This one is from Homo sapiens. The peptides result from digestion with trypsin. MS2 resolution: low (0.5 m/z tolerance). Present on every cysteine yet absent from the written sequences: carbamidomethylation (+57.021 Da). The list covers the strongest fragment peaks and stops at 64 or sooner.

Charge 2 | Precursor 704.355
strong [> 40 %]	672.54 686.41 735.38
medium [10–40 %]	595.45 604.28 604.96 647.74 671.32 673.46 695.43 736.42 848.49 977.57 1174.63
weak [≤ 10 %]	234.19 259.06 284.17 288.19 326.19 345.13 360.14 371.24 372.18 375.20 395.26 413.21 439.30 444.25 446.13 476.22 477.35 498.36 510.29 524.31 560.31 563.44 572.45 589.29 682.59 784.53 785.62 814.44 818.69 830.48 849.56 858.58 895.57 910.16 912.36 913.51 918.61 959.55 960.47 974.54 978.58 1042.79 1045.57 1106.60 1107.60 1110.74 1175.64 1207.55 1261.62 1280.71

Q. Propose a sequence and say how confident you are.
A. ISTEELPKM[+15.9949]ESK (0.99)

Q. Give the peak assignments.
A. 234.19 y(2); 284.17 b(3)-18; 413.21 b(4)-18; 510.29 y(4); 560.31 b(5); 595.45 y(10)-18^2+; 604.28 y(10)^2+; 647.74 y(11)^2+; 695.43 precursor-18^2+; 735.38 y(6); 736.42 y(6) M+1; 848.49 y(7); 849.56 y(7) M+1; 959.55 y(8)-18; 977.57 y(8); 978.58 y(8) M+1; 1045.57 b(9); 1106.60 y(9); 1107.60 y(9) M+1; 1174.63 b(10); 1175.64 b(10) M+1; 1207.55 y(10); 1261.62 b(11)